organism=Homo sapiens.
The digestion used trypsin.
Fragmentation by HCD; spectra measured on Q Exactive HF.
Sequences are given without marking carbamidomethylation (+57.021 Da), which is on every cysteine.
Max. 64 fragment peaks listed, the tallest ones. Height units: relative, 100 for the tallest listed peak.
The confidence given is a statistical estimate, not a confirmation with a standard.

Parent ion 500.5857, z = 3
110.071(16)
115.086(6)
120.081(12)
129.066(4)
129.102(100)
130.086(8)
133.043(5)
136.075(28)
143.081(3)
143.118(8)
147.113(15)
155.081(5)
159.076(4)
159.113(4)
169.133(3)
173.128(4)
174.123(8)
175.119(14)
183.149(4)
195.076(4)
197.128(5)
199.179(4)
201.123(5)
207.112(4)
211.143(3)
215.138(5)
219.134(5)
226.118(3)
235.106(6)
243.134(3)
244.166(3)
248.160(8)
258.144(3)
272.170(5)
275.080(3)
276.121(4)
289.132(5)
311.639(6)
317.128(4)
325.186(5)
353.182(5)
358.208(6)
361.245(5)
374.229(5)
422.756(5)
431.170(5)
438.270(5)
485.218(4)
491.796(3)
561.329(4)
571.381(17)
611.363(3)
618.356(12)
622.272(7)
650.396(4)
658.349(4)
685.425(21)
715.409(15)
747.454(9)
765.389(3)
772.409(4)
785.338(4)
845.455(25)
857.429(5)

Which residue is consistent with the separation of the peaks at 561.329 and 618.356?
The spacing comes out at 57.027. That corresponds to glycine (G), residue mass 57.021.

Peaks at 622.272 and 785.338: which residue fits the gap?
The separation is 163.066, consistent with tyrosine (Y) at residue mass 163.063.

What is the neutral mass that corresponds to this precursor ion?
1498.735 Da, from (m/z − 1.00728) × 3.

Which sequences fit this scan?
HFHEAYPGSVVTR (99%)

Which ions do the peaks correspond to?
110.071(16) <imm. H>
115.086(6) <?>
120.081(12) <imm. F>
129.066(4) <?>
129.102(100) <?>
130.086(8) <?>
133.043(5) <?>
136.075(28) <imm. Y>
143.081(3) <?>
143.118(8) <?>
147.113(15) <?>
155.081(5) <?>
159.076(4) <?>
159.113(4) <?>
169.133(3) <?>
173.128(4) <?>
174.123(8) <?>
175.119(14) <y1>
183.149(4) <?>
195.076(4) <?>
197.128(5) <?>
199.179(4) <?>
201.123(5) <?>
207.112(4) <?>
211.143(3) <?>
215.138(5) <?>
219.134(5) <?>
226.118(3) <?>
235.106(6) <?>
243.134(3) <?>
244.166(3) <?>
248.160(8) <?>
258.144(3) <?>
272.170(5) <?>
275.080(3) <?>
276.121(4) <b4++>
289.132(5) <?>
311.639(6) <b5++>
317.128(4) <?>
325.186(5) <?>
353.182(5) <?>
358.208(6) <y7++>
361.245(5) <?>
374.229(5) <?>
422.756(5) <?>
431.170(5) <?>
438.270(5) <?>
485.218(4) <?>
491.796(3) <?>
561.329(4) <y5>
571.381(17) <?>
611.363(3) <?>
618.356(12) <y6>
622.272(7) <b5>
650.396(4) <?>
658.349(4) <?>
685.425(21) <?>
715.409(15) <y7>
747.454(9) <?>
765.389(3) <?>
772.409(4) <?>
785.338(4) <b6>
845.455(25) <?>
857.429(5) <?>